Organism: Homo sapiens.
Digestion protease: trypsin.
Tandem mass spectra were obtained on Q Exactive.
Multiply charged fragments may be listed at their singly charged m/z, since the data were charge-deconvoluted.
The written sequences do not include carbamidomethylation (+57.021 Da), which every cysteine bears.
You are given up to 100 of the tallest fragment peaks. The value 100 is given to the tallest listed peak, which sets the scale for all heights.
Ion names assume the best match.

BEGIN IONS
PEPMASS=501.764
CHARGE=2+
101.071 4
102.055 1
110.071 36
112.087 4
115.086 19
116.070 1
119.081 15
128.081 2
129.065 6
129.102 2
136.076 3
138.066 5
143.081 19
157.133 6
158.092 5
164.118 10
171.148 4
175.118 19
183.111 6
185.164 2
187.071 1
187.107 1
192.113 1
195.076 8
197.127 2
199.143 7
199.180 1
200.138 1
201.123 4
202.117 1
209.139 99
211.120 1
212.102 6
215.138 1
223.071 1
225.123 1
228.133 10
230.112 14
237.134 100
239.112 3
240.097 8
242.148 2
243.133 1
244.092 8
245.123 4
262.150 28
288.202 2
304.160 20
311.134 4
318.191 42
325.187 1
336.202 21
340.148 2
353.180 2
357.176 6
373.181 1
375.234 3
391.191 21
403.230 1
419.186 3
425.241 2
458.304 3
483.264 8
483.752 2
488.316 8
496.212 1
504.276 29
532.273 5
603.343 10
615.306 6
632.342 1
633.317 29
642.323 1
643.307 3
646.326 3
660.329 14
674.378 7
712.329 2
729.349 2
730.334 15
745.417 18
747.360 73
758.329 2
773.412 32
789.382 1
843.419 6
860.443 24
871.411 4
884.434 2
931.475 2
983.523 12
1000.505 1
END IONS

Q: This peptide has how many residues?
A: 9 amino acid residues.

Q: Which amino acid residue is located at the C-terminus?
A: Residue: arginine (R).

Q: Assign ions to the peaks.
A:
| m/z | ion |
|---|---|
| 175.118 | y1 |
| 262.150 | y2 |
| 391.191 | y3 |
| 504.276 | y4 |
| 633.317 | y5 |
| 747.360 | y6 |
| 860.443 | y7 |
| 931.475 | y8 |
| 143.081 | b2 |
| 158.092 | y1-17 |
| 245.123 | y2-17 |
| 373.181 | y3-18 |
| 615.306 | y5-18 |
| 729.349 | y6-18 |
| 730.334 | y6-17 |
| 843.419 | y7-17 |
| 353.180 | b4-17 |
| 115.086 | a2 |
| 357.176 | int LNE |
| 102.055 | E immonium |
| 112.087 | R-17 immonium |

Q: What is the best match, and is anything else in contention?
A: AALNEIESR
Match confidence: near certain
Alternatives: none in contention

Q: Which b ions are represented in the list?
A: b2.

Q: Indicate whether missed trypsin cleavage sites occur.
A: No missed sites.